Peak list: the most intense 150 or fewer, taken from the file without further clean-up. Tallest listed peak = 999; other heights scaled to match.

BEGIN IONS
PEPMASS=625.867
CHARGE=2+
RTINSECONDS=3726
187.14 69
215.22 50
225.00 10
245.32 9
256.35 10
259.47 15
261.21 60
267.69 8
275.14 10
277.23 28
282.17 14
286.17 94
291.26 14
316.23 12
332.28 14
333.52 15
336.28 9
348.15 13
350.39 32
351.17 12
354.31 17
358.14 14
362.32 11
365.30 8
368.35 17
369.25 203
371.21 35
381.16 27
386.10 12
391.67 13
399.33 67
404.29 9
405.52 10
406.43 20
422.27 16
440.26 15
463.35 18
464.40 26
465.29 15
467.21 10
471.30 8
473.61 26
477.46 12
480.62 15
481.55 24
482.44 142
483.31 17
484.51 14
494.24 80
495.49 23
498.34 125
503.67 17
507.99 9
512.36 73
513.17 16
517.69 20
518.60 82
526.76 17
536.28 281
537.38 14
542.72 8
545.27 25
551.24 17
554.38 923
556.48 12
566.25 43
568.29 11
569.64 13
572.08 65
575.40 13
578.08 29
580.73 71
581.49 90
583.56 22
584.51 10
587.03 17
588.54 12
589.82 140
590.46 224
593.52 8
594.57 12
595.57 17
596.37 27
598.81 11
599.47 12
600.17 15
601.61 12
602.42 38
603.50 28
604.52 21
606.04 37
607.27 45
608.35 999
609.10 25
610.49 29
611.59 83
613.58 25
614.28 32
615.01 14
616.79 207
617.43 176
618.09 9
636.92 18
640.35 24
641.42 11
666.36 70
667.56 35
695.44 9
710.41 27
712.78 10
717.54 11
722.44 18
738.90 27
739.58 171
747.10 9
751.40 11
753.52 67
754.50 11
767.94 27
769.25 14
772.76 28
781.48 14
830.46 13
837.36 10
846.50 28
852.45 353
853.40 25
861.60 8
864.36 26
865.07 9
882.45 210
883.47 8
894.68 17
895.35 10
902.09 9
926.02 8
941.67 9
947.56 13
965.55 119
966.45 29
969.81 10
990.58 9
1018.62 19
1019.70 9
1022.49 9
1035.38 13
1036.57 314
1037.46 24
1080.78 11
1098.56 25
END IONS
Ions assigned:
m/z 369.25: y3
m/z 498.34: y4
m/z 739.58: y6
m/z 852.45: y7
m/z 965.55: y8
m/z 1036.57: y9
m/z 215.22: b2
m/z 286.17: b3
m/z 399.33: b4
m/z 512.36: b5
m/z 640.35: b6
m/z 753.52: b7
m/z 882.45: b8
m/z 1098.56: b10
m/z 187.14: a2
m/z 371.21: a4
m/z 616.79: prec-H2O 2+
m/z 513.17: b5 iso1
m/z 641.42: b6 iso1
m/z 754.50: b7 iso1
m/z 853.40: y7 iso1
m/z 883.47: b8 iso1
m/z 966.45: y8 iso1
m/z 1037.46: y9 iso1
Interpretation: TLAILQIESEK(+6) - 99%
PTMs: a heavy SILAC label on K11; Formula: C49[13C]6H97N13O19; Calculated monoisotopic mass: 1249.7225 Da; Explained intensity: 30%; Backbone bonds with an ion: 8 of 10; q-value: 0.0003; Source protein: NADH dehydrogenase [ubiquinone] 1 beta subcomplex subunit 5, mitochondrial (Ndufb5, Q9CQH3); Position in protein: 136-146; Taxon: Mus musculus

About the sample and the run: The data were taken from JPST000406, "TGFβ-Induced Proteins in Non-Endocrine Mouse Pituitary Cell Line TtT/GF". The sample was taken from Mus musculus. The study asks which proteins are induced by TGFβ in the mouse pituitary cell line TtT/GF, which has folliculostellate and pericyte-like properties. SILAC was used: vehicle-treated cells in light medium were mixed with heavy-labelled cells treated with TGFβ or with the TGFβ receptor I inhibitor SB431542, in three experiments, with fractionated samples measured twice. Sample conditions: strain: TtT/GF; material: cultured cells; silac mix: vehicle (light) and SB431542 TGFβ receptor I inhibitor (heavy); fraction: fraction 4. The protease used was trypsin. Instrument of acquisition: LTQ Orbitrap. MS2 resolution: low (0.5 m/z tolerance).